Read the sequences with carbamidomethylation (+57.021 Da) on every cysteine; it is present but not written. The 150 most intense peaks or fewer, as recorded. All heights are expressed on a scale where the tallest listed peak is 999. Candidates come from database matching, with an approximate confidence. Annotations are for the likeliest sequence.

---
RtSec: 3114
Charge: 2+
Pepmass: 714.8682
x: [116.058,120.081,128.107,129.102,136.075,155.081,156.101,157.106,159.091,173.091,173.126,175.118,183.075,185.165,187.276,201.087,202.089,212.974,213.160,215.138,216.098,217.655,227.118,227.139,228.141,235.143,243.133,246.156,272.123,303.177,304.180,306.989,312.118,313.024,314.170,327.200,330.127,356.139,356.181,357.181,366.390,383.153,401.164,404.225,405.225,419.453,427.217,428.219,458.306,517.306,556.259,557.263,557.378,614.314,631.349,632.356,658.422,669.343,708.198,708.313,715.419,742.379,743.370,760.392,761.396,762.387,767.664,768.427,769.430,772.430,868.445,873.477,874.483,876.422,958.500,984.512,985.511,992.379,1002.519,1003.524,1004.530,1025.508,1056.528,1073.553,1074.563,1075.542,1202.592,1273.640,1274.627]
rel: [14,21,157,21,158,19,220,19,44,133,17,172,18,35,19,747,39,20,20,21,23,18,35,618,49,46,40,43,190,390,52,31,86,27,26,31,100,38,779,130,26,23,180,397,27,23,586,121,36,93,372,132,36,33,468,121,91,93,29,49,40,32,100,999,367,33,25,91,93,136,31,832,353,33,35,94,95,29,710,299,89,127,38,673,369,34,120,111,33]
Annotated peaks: 128.107 a1, 156.101 b1, 157.106 b1 isotope, 173.091 AE-CO internal, 175.118 y1, 183.075 AE-H2O internal, 201.087 AE internal, 202.089 AE internal isotope, 215.138 LT internal, 227.139 b2, 228.141 b2 isotope, 243.133 EI internal, 246.156 y2, 272.123 AEA internal, 303.177 y3, 304.180 y3 isotope, 312.118 EAE-H2O internal, 314.170 AEI internal, 330.127 EAE internal, 356.181 b3, 357.181 b3 isotope, 401.164 AEAE internal, 404.225 y4, 405.225 y4 isotope, 427.217 b4, 428.219 b4 isotope, 517.306 y5, 556.259 b5, 557.263 b5 isotope, 631.349 y6, 632.356 y6 isotope, 669.343 b6, 742.379 y7-H2O, 743.370 y7-NH3, 760.392 y7, 761.396 y7 isotope, 873.477 y8, 874.483 y8 isotope, 984.512 y9-H2O, 985.511 y9-H2O isotope, 1002.519 y9, 1003.524 y9 isotope, 1004.530 y9 2nd isotope, 1025.508 b9, 1056.528 y10-NH3, 1073.553 y10, 1074.563 y10 isotope, 1202.592 y11, 1273.640 y12
Peptide: [+42.0106]-IAEAEIENLTGAR
Posterior probability: 99%
Mods: acetylation on the N-terminus | Formula: C60H101N17O23 | Calculated mass: 1427.7256 Da | Intensity explained: 88% | Protein: Deubiquitinase OTUD6B (OTUD6B, Q8N6M0) | Taxon: Homo sapiens

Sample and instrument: The sample is from Homo sapiens. enzyme=trypsin. The data were collected using HCD fragmentation.